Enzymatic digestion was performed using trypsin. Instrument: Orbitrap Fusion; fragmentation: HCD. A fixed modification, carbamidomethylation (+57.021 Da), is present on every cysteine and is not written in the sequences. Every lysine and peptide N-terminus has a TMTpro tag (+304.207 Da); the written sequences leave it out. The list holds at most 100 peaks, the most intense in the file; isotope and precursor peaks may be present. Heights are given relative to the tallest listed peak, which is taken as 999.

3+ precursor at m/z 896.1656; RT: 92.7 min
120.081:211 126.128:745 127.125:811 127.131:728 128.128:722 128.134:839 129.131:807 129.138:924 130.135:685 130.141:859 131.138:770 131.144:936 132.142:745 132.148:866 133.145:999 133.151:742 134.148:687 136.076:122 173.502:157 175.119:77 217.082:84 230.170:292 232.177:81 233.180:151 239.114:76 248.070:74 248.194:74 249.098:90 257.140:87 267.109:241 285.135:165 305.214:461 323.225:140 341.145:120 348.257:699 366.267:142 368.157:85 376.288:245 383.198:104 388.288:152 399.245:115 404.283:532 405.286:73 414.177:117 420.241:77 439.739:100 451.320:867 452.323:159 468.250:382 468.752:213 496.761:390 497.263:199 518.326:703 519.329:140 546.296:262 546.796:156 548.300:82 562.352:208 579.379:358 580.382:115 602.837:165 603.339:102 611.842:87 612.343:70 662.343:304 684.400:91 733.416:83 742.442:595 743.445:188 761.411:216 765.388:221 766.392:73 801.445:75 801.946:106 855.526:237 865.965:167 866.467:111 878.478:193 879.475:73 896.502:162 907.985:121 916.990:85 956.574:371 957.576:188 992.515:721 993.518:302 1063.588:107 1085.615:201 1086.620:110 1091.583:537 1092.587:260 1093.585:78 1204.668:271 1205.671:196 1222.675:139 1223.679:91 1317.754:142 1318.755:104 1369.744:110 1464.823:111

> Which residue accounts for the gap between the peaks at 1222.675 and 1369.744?
A gap of 147.069 fits phenylalanine (F), residue mass 147.068.

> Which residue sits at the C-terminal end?
It is lysine (K).

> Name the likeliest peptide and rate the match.
VNSCIGGVILFHETLYQK (99%)

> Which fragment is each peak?
y1 451.32; y2 579.38; y3 742.44; y4 855.53; y5 956.57; y6 1085.62; y7 1222.68; y7²⁺ 611.84; y8 1369.74; b1 404.28; b2 518.33; b4 765.39; b5 878.48; b7 992.52; b8 1091.58; b9 1204.67; b10 1317.75; b11 1464.82; b12²⁺ 801.45; b13²⁺ 865.97; y2-NH3 562.35; y7-H2O²⁺ 602.84; a1 376.29; a8 1063.59; internal HE-CO 239.11; internal SC 248.07; internal HE-H2O 249.10; internal FH-CO 257.14; internal HE 267.11; internal FH 285.14; internal HET 368.16; internal FHE 414.18; F immonium 120.08; Y immonium 136.08; intact tag 305.21; tag reporter 126.13; tag reporter 127.13; tag reporter 127.13; tag reporter 128.13; tag reporter 128.13; tag reporter 129.13; tag reporter 129.14; tag reporter 130.14; tag reporter 130.14; tag reporter 131.14; tag reporter 131.14; tag reporter 132.14; tag reporter 132.15; tag reporter 133.15; tag reporter 133.15; tag reporter 134.15; b1+i 405.29; y1+i 452.32; b2+i 519.33; y2+i 580.38; y7-H2O²⁺+i 603.34; y7²⁺+i 612.34; y3+i 743.45; b4+i 766.39; b12²⁺+i 801.95; b13²⁺+i 866.47; b5+i 879.48; y5+i 957.58; b7+i 993.52; y6+i 1086.62; b8+i 1092.59; b8+2i 1093.59; b9+i 1205.67; y7+i 1223.68; b10+i 1318.76

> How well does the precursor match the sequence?
The computed m/z is 896.1676; the error is therefore -2.2 ppm.